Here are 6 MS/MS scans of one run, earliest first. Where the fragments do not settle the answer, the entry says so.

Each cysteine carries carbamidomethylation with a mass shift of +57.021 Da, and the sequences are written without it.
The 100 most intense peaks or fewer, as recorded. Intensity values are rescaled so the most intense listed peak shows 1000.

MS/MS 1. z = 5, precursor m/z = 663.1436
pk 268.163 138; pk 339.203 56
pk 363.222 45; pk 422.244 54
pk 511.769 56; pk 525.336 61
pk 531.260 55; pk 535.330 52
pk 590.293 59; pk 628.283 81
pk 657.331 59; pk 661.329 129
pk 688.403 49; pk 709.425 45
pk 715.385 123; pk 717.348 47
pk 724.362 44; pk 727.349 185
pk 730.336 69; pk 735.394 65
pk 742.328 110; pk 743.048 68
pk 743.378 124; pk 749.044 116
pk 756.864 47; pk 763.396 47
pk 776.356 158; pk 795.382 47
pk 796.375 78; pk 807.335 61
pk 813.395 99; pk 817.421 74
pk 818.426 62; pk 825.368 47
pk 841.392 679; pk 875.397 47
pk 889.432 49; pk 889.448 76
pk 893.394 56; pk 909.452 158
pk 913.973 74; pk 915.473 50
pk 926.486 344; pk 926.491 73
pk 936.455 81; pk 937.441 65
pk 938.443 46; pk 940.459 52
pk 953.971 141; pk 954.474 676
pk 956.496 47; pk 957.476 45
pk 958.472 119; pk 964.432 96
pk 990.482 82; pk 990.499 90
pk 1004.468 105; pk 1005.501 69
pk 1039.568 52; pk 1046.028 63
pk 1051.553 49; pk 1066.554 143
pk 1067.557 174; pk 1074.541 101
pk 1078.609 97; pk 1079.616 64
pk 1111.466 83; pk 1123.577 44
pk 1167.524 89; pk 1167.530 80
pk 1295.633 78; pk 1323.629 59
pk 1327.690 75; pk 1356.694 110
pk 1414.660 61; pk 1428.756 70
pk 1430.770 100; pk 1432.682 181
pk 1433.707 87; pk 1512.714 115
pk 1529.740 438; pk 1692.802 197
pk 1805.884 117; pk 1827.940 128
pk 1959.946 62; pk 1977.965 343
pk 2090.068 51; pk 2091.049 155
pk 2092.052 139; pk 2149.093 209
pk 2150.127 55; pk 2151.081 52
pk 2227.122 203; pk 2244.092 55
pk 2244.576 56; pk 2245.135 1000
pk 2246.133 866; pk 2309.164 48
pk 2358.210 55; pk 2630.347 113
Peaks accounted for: 590.29 = y5, 661.33 = y6 +A, 776.36 = y7 +D, 889.43 = y8 +I, 1004.47 = y9 +D, 1167.53 = y10 +Y, 1295.63 = y11 +K, 1432.68 = y12 +H, 1529.74 = y13 +P, 1692.80 = y14 +Y, 1805.88 = y15 +L, 953.97 = y16++ +T, 1977.97 = y17 +A, 2091.05 = y18 +I, 1046.03 = y18++, 1074.54 = y19++ +G, 2245.14 = y20 +P, 749.04 = y20+++, 2358.21 = y21 +I, 727.35 = b6, 841.39 = b7 +N, 954.47 = b8 +L, 1067.56 = b9 +I, 1414.66 = y12-H2O, 1512.71 = y13-NH3, 756.86 = y13-NH3++, 1959.95 = y17-H2O, 2227.12 = y20-H2O, 936.46 = b8-H2O, 937.44 = b8-NH3, 813.40 = a7, 926.49 = a8, 1039.57 = a9, 339.20 = PGIA internal, 938.44 = b8-NH3 M+1, 2092.05 = y18 M+1, 2246.13 = y20 M+1
Candidate: VNRQNN[+0.9840]NLIPGIATLYPHKYDIDANNQSK
P(correct): 30%
Alternatives: VNRQ[+0.9840]NNNLIPGIATLYPHKYDIDANNQSK - 20%; VNRQN[+0.9840]NNLIPGIATLYPHKYDIDANNQSK - 20%; VN[+0.9840]RQNNNLIPGIATLYPHKYDIDANNQSK - 20%
Localization is not certain.
Organism: Chryseobacterium nematophagum

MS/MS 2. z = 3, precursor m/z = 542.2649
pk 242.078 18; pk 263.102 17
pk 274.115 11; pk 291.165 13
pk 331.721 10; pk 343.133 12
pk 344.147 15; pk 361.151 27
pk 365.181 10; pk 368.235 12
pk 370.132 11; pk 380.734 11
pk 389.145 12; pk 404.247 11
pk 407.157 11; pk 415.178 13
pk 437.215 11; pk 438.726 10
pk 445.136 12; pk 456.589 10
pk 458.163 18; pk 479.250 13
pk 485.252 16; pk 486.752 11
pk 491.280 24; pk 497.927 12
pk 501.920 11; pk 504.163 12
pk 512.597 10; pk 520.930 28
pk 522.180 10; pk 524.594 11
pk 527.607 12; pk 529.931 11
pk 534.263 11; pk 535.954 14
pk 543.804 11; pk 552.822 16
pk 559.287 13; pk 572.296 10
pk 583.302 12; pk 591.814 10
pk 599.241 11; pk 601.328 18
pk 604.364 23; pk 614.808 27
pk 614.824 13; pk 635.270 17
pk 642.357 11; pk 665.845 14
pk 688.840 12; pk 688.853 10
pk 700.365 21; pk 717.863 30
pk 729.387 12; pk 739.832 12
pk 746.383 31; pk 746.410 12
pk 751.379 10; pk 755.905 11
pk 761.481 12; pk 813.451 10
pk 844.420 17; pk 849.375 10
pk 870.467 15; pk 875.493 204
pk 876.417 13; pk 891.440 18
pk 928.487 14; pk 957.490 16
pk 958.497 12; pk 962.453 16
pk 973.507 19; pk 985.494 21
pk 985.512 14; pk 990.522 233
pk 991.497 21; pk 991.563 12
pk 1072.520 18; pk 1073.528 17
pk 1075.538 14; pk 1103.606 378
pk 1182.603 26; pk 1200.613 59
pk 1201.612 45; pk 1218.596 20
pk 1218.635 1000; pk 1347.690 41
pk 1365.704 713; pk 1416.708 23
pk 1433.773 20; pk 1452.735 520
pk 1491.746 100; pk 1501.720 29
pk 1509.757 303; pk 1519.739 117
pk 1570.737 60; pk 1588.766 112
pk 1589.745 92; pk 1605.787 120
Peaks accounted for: 291.17 = y3 +GSK, 404.25 = y4 +L, 491.28 = y5 +S, 604.36 = y6 +I, 380.73 = y7++ +R, 875.49 = y8 +D, 990.52 = y9 +D, 1103.61 = y10 +I, 1218.64 = y11 +D, 1365.70 = y12 +F, 1452.74 = y13 +S, 1509.76 = y14 +G, 407.16 = b4, 522.18 = b5 +D, 635.27 = b6 +I, 739.83 = b14++, 973.51 = y9-NH3, 486.75 = y9-H2O++, 1200.61 = y11-H2O, 1347.69 = y12-H2O, 717.86 = y13-H2O++, 1491.75 = y14-H2O, 746.38 = y14-H2O++, 242.08 = b3-H2O, 389.15 = b4-H2O, 504.16 = b5-H2O, 263.10 = FD internal, 344.15 = DID internal, 1201.61 = y11-H2O M+1
Candidate: N[+0.9840]GSFDIDDRISLGSK
P(correct): 95%
Alternatives: none close
Elemental formula: C68H109N19O27; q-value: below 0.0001

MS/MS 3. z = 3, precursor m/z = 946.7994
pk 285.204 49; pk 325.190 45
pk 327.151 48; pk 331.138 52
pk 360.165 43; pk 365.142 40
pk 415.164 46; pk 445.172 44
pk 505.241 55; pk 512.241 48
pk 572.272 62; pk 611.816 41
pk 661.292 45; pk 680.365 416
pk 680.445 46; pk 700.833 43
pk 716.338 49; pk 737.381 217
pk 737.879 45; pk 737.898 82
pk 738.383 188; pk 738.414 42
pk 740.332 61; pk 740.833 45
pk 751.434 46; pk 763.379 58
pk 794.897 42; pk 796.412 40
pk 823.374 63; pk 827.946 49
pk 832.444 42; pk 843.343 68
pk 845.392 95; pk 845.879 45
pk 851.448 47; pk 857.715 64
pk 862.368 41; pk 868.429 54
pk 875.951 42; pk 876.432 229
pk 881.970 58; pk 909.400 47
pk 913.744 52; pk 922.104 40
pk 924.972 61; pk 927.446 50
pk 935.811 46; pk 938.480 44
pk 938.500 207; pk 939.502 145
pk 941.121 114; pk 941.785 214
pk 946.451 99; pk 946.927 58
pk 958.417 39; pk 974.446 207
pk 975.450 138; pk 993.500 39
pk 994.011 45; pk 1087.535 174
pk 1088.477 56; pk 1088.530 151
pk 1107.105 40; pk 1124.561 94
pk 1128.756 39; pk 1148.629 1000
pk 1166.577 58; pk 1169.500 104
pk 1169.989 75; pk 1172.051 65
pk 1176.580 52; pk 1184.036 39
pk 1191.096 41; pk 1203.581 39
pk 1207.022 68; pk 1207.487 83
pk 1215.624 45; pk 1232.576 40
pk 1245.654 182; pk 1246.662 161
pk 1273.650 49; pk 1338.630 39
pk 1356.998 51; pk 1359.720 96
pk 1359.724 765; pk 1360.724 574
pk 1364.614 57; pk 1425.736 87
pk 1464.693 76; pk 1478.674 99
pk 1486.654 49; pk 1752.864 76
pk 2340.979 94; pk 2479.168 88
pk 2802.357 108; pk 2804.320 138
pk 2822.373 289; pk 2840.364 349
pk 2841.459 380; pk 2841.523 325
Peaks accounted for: 851.45 = y8, 938.50 = y9 +S, 1148.63 = y11 +PI, 1359.72 = y13 +PN, 680.37 = y13++, 794.90 = y15++ +NN[+0.9840], 876.43 = y16++ +Y, 1191.10 = y22++, 572.27 = b6, 974.45 = b10, 1087.54 = b11 +I, 1364.61 = b13 +YN, 1245.65 = y12-NH3, 2479.17 = y23-NH3, 325.19 = b4-H2O, 843.34 = b9-H2O, 1232.58 = b12-H2O, 946.45 = a10, 941.12 = precursor-NH3+++, 939.50 = y9 M+1, 975.45 = b10 M+1, 1088.53 = b11 M+1, 1246.66 = y12-NH3 M+1, 1360.72 = y13 M+1
Candidate: AASIDNSSDLIYNN[+0.9840]PNPISLNFTAASK
P(correct): 55%
Alternatives: AASIDNSSDLIYN[+0.9840]NPNPISLNFTAASK - 30%
Localization is not certain.
Organism: Chryseobacterium nematophagum

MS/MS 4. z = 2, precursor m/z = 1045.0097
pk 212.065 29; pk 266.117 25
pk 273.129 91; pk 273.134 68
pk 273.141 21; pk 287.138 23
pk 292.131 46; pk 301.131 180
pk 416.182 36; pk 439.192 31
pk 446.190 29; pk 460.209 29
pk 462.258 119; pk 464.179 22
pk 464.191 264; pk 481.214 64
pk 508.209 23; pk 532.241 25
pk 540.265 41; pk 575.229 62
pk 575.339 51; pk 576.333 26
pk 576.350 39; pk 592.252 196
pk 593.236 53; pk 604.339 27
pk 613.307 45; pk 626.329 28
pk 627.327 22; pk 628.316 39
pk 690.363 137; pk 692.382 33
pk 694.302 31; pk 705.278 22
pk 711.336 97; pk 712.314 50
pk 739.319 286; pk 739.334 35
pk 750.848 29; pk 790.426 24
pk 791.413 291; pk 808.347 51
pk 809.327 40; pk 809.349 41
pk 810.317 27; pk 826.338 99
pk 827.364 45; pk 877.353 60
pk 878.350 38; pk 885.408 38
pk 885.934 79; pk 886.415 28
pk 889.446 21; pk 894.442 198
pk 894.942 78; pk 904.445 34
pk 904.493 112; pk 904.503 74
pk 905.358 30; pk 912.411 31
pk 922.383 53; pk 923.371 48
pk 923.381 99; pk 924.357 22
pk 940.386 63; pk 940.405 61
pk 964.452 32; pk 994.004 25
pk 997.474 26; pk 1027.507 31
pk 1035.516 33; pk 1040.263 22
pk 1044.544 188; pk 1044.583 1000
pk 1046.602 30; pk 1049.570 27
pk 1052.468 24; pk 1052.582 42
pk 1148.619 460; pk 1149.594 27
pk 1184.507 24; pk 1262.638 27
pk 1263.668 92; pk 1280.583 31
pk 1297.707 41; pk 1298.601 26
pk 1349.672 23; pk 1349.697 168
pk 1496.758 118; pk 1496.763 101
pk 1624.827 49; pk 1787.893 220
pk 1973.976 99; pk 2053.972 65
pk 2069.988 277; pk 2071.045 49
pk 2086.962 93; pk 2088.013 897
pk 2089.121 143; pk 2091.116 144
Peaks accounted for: 462.26 = y4, 575.34 = y5 +L, 690.36 = y6 +N[+0.9840], 791.41 = y7 +T, 904.50 = y8 +L, 1148.62 = y10 +PF, 1262.64 = y11 +N, 1349.70 = y12 +S, 1496.76 = y13 +F, 1624.83 = y14 +Q, 1787.89 = y15 +Y, 894.44 = y15++, 1973.98 = y16 +W, 301.13 = b2 +NW, 464.19 = b3 +Y, 592.25 = b4 +Q, 739.32 = b5 +F, 826.34 = b6 +S, 940.39 = b7 +N, 1184.51 = b9 +PF, 885.93 = y15-NH3++, 446.19 = b3-H2O, 575.23 = b4-NH3, 808.35 = b6-H2O, 809.33 = b6-NH3, 922.38 = b7-H2O, 923.37 = b7-NH3, 1280.58 = b10-NH3, 273.13 = a2, 1035.52 = precursor-H2O++, 2088.01 = precursor, 292.13 = YQ internal, 809.35 = b6-H2O M+1, 894.94 = y15++ M+1, 923.38 = b7-H2O M+1
Candidate: NWYQFSNPFLTN[+0.9840]LDLSK with an M+1 precursor
P(correct): 90%
Alternatives: none close
Elemental formula: C98H138N22O29; Organism: Chryseobacterium nematophagum

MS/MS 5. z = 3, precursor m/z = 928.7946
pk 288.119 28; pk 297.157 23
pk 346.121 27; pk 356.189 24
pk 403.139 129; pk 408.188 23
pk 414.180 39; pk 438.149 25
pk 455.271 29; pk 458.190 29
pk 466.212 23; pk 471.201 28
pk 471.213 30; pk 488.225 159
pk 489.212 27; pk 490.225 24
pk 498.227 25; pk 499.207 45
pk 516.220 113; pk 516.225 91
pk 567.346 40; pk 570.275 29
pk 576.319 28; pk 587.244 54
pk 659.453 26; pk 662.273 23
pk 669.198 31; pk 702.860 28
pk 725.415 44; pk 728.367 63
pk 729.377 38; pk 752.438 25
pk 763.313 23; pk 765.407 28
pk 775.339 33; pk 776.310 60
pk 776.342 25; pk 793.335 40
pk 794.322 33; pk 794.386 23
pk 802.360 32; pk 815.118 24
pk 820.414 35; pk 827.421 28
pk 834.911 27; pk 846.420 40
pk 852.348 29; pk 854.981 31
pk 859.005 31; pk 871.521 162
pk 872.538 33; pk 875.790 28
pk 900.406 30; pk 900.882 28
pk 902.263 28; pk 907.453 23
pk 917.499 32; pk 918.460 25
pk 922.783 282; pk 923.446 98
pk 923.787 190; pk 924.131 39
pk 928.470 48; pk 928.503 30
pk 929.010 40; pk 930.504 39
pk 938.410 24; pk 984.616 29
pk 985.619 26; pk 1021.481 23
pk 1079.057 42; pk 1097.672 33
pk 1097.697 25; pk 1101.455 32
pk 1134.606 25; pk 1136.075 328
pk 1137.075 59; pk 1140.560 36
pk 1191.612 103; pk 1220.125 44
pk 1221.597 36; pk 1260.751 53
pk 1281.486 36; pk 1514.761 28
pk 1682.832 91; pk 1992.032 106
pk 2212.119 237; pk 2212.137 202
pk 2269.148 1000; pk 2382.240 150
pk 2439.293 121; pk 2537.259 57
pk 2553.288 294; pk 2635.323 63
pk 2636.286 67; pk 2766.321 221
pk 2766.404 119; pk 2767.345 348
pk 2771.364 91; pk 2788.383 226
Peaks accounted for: 659.45 = y6, 871.52 = y8 +PD, 984.62 = y9 +L, 1097.70 = y10 +L, 1260.75 = y11 +Y, 859.01 = y15++, 1992.03 = y17 +CD, 2212.12 = y19 +GY, 2269.15 = y20 +G, 2382.24 = y21 +I, 1191.61 = y21++, 2439.29 = y22 +G, 1220.13 = y22++, 2553.29 = y23 +N, 346.12 = b3 +CAN, 403.14 = b4 +G, 516.23 = b5 +I, 793.34 = b8 +GGY, 2537.26 = b23, 499.21 = b5-NH3, 776.31 = b8-NH3, 922.78 = precursor-H2O+++, 985.62 = y9 M+1
Candidate: CANGIGGYCDN[+0.9840]VLEYLLPDKLLGTK
P(correct): 50%
Alternatives: anything else - 50%

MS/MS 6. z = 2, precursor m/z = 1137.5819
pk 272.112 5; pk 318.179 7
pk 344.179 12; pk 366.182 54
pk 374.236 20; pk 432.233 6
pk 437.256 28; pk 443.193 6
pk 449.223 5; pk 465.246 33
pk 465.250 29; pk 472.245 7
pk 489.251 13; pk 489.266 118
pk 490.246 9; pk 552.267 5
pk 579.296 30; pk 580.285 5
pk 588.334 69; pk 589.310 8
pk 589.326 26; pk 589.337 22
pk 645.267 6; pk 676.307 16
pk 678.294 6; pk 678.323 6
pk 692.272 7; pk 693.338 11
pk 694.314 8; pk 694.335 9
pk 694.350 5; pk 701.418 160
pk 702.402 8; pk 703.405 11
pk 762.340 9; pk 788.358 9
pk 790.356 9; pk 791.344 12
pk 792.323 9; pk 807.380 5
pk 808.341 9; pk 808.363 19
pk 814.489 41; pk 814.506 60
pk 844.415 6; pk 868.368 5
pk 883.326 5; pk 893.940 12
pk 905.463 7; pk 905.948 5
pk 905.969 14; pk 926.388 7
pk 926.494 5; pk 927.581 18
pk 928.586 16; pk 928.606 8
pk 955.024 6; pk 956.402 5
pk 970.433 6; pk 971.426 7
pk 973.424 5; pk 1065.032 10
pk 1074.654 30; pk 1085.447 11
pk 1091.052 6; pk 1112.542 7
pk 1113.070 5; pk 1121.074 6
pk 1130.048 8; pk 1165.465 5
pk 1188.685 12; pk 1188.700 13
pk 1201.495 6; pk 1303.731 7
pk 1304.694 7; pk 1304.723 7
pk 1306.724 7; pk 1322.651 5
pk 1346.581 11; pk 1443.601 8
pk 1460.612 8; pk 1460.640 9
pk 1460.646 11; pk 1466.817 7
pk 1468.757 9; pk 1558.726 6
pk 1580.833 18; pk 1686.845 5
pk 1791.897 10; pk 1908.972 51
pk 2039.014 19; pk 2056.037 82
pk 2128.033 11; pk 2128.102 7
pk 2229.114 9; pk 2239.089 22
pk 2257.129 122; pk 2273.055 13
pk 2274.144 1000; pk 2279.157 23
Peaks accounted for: 374.24 = y3 +NIK, 489.27 = y4 +D, 588.33 = y5 +V, 701.42 = y6 +L, 814.51 = y7 +L, 927.58 = y8 +L, 1074.65 = y9 +F, 1188.70 = y10 +N, 1303.73 = y11 +D, 905.46 = y15++, 1908.97 = y16 +V, 2056.04 = y17 +F, 366.18 = b3 +FAF, 465.25 = b4 +V, 579.30 = b5 +N, 693.34 = b6 +N, 808.36 = b7 +N[+0.9840], 971.43 = b8 +Y, 1460.65 = b12, 2128.03 = b18, 472.25 = y4-NH3, 1791.90 = y15-H2O, 2039.01 = y17-NH3, 676.31 = b6-NH3, 790.36 = b7-H2O, 791.34 = b7-NH3, 437.26 = a4, 2274.14 = precursor, 318.18 = AFV internal, 589.34 = y5 M+1, 905.97 = y15++ M+1, 928.59 = y8 M+1, 1304.72 = y11 M+1
Candidate: FAFVNNN[+0.9840]YDNFLLLVDNIK
P(correct): 65%
Alternatives: FAFVNN[+0.9840]NYDNFLLLVDNIK - 25%; FAFVN[+0.9840]NNYDNFLLLVDNIK - 5%
Localization is not certain.

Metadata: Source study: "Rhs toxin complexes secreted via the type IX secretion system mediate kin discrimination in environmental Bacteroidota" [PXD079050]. Organism: Chryseobacterium nematophagum. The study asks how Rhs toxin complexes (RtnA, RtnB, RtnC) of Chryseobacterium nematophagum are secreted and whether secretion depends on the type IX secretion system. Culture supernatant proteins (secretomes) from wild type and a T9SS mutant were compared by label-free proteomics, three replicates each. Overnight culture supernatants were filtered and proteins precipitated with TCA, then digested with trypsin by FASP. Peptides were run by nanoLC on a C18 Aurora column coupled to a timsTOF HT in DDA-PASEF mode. Experimental condition: material: culture supernatant (secreted proteins); genotype: wild type; time: overnight culture; extract: TCA precipitation. For digestion, trypsin was used. Mass spectrometer: timsTOF HT.